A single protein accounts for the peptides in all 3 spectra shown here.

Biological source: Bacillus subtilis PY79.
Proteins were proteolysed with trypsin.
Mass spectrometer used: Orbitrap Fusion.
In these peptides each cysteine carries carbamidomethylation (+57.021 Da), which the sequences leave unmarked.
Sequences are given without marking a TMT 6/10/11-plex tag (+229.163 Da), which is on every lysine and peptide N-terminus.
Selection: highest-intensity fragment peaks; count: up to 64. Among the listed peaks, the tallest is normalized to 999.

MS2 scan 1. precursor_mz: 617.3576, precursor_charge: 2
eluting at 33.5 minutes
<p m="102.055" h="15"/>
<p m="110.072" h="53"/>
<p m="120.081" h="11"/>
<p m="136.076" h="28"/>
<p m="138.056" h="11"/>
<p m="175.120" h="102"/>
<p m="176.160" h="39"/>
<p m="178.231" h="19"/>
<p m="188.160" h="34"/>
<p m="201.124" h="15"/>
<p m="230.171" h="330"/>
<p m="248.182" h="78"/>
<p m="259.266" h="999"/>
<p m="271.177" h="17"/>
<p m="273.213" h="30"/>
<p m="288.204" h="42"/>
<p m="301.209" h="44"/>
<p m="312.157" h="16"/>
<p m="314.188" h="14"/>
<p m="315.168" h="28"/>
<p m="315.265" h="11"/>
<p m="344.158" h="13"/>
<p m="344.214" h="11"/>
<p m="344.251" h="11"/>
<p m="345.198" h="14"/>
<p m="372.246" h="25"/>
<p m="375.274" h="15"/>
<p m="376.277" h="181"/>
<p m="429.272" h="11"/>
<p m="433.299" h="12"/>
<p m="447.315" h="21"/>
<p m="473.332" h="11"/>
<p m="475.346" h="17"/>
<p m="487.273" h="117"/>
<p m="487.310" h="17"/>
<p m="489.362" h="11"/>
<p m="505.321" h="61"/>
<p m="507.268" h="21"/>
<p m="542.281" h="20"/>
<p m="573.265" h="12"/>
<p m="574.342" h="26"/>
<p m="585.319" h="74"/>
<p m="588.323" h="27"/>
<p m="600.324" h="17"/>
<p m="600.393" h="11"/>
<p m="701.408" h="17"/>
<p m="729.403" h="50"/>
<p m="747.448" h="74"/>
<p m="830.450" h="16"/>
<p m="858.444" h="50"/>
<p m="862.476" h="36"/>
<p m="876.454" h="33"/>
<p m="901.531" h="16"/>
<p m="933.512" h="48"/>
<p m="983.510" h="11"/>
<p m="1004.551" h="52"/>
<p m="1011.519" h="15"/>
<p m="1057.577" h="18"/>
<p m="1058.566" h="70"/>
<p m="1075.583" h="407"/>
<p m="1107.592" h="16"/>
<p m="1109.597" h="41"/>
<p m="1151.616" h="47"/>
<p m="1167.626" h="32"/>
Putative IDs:
- AADELEK	98%
Assigned peaks:
mz,ion
102.055,immonium E
230.171,cleaved tag
273.213,a1
301.209,b1
344.251,a2
372.246,b2
376.277,y1
487.273,b3
487.310,y2-H2O
505.321,y2
600.393,y3-H2O
701.408,a5
729.403,b5
747.448,y4
830.450,a6
858.444,b6
862.476,y5
933.512,y6

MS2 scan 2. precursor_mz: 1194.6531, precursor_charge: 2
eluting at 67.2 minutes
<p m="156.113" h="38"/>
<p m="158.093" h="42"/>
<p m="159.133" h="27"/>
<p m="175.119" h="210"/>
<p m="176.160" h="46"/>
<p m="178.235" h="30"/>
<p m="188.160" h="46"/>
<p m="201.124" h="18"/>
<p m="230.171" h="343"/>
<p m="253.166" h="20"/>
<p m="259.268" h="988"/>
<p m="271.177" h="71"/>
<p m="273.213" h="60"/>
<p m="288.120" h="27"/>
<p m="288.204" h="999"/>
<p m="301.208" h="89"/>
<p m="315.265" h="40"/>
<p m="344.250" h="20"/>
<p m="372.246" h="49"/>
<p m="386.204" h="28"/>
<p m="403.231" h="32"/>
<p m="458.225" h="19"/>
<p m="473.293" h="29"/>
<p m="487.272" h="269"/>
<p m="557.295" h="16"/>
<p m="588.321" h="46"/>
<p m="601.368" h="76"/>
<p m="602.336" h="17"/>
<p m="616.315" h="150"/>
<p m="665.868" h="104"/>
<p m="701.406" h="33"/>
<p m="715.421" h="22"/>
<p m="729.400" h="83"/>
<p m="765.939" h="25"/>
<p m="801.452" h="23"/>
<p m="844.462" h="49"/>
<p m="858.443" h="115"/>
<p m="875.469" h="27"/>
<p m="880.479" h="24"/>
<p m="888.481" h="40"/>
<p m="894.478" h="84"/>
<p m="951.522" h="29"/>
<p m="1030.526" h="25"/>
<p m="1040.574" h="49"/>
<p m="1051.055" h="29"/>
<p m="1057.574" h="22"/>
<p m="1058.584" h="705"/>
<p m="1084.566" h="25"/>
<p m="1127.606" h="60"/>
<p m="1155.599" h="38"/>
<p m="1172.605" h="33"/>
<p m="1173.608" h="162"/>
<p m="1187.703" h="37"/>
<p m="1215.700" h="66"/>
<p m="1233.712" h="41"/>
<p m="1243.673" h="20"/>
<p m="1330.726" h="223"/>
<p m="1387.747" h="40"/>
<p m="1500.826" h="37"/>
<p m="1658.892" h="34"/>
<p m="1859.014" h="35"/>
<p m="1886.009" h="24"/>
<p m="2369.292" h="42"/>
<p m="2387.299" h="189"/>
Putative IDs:
- AADELEKDGISAEVVDLR	99%
Assigned peaks:
mz,ion
158.093,y1-NH3
175.119,y1
201.124,int(IS)
230.171,cleaved tag
271.177,y2-NH3
273.213,a1
288.120,int(SAE)
288.204,y2
301.208,b1
344.250,a2
372.246,b2
386.204,y3-NH3
403.231,y3
473.293,int(KD)
487.272,b3
588.321,a4
601.368,y5
602.336,int(EKD)
616.315,b4
701.406,a5
715.421,int(LEKD)
729.400,b5
765.939,y12++
801.452,y7
858.443,b6
888.481,y8
894.478,b13++
951.522,y15++
1040.574,y10-H2O
1051.055,b16++
1058.584,y10
1155.599,y11-H2O
1173.608,y11
1187.703,a7
1215.700,b7
1330.726,b8
1387.747,b9
1500.826,b10
1658.892,b12

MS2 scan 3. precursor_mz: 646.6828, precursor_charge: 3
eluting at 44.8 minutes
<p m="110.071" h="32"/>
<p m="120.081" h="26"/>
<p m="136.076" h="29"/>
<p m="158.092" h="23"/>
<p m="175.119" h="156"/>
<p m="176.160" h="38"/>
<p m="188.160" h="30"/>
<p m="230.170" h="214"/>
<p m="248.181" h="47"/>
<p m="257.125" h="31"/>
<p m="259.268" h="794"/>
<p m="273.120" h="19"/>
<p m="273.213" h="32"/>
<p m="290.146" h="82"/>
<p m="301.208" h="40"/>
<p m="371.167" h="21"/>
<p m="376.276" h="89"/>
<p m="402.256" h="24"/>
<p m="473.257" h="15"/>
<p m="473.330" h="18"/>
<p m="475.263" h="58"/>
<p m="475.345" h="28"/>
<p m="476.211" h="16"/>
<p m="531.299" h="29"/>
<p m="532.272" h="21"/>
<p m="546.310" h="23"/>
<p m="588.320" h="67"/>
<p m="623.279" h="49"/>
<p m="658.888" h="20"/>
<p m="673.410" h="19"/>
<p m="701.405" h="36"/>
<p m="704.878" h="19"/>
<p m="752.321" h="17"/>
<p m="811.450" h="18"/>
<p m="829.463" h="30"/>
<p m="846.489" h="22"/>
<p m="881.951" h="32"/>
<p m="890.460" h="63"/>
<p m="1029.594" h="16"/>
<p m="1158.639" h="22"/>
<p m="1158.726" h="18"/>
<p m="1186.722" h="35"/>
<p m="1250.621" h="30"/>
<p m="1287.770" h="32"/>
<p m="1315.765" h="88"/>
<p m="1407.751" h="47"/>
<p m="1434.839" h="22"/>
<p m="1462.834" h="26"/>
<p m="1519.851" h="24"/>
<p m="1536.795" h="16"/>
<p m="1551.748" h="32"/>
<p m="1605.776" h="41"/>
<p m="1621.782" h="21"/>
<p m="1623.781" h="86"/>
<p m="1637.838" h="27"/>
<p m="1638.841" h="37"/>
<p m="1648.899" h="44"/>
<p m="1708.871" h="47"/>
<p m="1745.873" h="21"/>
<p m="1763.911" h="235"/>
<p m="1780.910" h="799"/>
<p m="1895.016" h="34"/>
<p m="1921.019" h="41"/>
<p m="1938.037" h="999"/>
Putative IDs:
- ATEGLQKEFGEDR	99%
Assigned peaks:
mz,ion
120.081,immonium F
158.092,y1-NH3
175.119,y1
230.170,cleaved tag
273.120,y2-NH3
273.213,a1
290.146,y2
301.208,b1
402.256,b2
476.211,y4
531.299,b3
588.320,b4
623.279,y5
673.410,a5
701.405,b5
752.321,y6
811.450,b6-H2O
829.463,b6
1158.726,a7
1186.722,b7
1287.770,a8
1315.765,b8
1407.751,y10
1434.839,a9
1462.834,b9
1519.851,b10
1536.795,y11
1637.838,y12
1638.841,y12 iso1
1648.899,b11
1763.911,b12
1938.037,p

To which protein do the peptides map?
Pyruvate dehydrogenase E1 component subunit beta (pdhB, P21882).

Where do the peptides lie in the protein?
ATEGLQKEFGEDR (40-52), AADELEK (220-226), AADELEKDGISAEVVDLR (220-237).

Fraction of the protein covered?
10% of the protein: 31 of 325 residues.